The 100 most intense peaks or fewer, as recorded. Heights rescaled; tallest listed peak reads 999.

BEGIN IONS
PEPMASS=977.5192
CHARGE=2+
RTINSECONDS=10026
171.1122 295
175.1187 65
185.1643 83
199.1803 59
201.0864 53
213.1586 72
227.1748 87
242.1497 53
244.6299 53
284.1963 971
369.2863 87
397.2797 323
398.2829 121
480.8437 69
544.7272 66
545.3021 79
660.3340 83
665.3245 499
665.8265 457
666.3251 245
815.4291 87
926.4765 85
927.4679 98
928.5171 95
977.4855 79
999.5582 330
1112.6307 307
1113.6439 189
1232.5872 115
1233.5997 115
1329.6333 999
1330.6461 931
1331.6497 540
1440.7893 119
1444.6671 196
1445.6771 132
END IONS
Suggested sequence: AVLLIDPPFEQADELQR
Certainty: firm, 99%
Formula: C88H140N22O28
Monoisotopic mass: 1953.0207 Da
Share of listed intensity explained: 80%
Cleavages seen: 9 of 16
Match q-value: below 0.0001
Organism: Pseudomonas aeruginosa
Residues the ladder does not order: A1-V2, P8-A12, E14-Q16
Identified fragments: {"1329.6333": "y11", "284.1963": "b3", "1330.6461": "y11+i", "1331.6497": "y11+2i", "665.3245": "y11^2", "665.8265": "y11^2+i", "397.2797": "b4", "171.1122": "b2", "666.3251": "y11^2+2i", "1444.6671": "y12", "1445.6771": "y12+i", "398.2829": "b4+i", "1232.5872": "y10", "1233.5997": "y10+i", "227.1748": "int(LL)", "369.2863": "a4", "185.1643": "int(VL-28)", "660.3340": "y5", "545.3021": "y4", "213.1586": "int(VL)", "175.1187": "y1", "199.1803": "int(LL-28)", "242.1497": "int(LQ)"}

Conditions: The specimen is from Pseudomonas aeruginosa PAO1. Conditions of this sample: material: cells; medium: M9 minimal medium; time: 16 h (mid-log phase). The peptides come from proteins digested with trypsin. The measurements were made on Q Exactive.